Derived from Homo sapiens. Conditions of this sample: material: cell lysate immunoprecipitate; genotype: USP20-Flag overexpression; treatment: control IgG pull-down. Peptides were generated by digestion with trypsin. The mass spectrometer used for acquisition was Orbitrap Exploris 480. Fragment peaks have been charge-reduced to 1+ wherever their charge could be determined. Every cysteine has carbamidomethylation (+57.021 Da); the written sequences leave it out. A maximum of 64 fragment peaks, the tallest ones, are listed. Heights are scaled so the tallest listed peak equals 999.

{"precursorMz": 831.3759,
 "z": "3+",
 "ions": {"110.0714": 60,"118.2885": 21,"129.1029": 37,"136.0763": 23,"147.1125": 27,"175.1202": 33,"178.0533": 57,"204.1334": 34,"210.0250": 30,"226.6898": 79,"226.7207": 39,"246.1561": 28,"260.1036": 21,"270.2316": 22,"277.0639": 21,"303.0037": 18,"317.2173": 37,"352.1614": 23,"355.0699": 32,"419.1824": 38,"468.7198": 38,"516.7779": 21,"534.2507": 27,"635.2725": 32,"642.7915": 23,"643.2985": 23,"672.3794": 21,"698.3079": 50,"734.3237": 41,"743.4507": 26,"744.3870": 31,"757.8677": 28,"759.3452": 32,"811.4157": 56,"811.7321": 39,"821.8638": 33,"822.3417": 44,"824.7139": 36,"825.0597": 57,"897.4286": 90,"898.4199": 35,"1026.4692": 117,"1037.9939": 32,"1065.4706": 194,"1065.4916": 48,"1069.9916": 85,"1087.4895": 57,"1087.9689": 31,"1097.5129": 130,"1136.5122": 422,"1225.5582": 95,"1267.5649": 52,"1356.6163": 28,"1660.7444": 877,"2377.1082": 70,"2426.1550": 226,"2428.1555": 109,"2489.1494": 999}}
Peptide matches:
  HAFHNTEVEAMQAESCYQLAR (prob. 99%)
Chemical formula: C105H158N32O35S2; Theoretical neutral mass: 2491.1009 Da; Precursor error: +2.0 ppm; Intensity explained: 28%; Backbone bonds with an ion: 10 of 20; Source protein: RNA polymerase-associated protein CTR9 homolog (CTR9, Q6PD62); Protein positions: 294-314; Protein's organism: Homo sapiens; Precursor neutral mass: 2491.106 Da; Order taken from the database: H1-E7, S15-L19
Peak identities: 175.1202 y1 +R | 246.1561 y2 +A | 897.4286 y7 | 1026.4692 y8 +E | 1097.5129 y9 +A | 1225.5582 y10 +Q | 1356.6163 y11 +M | 419.1824 b7^2 | 468.7198 b8^2 +V | 1065.4706 b9 +E | 1136.5122 b10 +A | 1267.5649 b11 +M | 698.3079 b12^2 +Q | 110.0714 imm H | 136.0763 imm Y